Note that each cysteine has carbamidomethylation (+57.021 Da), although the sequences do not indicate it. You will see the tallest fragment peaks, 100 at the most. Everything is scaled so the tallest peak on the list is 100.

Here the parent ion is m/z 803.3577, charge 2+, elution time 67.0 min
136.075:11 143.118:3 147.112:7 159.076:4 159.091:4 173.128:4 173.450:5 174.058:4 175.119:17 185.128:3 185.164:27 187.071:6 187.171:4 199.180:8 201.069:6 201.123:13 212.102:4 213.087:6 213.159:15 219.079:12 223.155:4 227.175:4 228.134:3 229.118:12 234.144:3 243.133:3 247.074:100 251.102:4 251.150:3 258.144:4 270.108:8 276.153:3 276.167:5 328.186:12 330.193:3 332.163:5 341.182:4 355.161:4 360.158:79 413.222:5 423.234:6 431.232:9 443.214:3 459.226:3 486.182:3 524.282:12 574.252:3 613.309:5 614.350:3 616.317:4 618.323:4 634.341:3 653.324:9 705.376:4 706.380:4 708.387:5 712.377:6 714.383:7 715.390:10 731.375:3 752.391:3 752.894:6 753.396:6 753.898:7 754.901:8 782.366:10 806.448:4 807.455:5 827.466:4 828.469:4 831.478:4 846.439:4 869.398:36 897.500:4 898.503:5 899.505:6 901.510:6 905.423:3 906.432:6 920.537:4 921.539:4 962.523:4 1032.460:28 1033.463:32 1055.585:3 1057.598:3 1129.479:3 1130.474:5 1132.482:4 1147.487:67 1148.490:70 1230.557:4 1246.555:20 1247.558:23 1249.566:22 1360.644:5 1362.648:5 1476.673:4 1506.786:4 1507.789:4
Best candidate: MDLVDYSEETFTR (confidence 99%)
Modified residues: none
Calculated mass: 1604.7028 Da
Mass error: -1.2 ppm
Intensity explained: 65%
Source protein: Sulfate adenylyltransferase subunit 1 (cysN, Q8X7X7)
Residues: 170-182
Assignments:
y(1)+: 175.119
y(2)+: 276.167
y(3)+: 423.234
y(4)+: 524.282
y(5)+: 653.324
y(6)+: 782.366
y(7)+: 869.398
y(8)+: 1032.460
y(9)+: 1147.487
y(10)+: 1246.555
b(2)+: 247.074
b(3)+: 360.158
b(4)+: 459.226
b(5)+: 574.252
y(9)-H2O+: 1129.479
a(2)+: 219.079
a(3)+: 332.163
a(4)+: 431.232
internal LV-CO: 185.164
internal DL-CO: 201.123
internal LV: 213.159
internal DL: 229.118
internal YS: 251.102
internal DLV: 328.186
internal DLVD: 443.214
imm Y: 136.075
y(8)+ iso1: 1033.463
y(9)+ iso1: 1148.490
y(10)+ iso1: 1247.558

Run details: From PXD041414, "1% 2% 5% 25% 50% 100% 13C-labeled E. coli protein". Biological source: Escherichia coli. Conditions of this sample: material: cells; medium: M9 minimal medium with glucose; extract: TCA-acetone protein extract, FASP tryptic digest; treatment: 13C-glucose labelling; dose: 5% 13C atom abundance. Protease: trypsin. The fragmentation method was HCD, and the measurements were made on Orbitrap Fusion.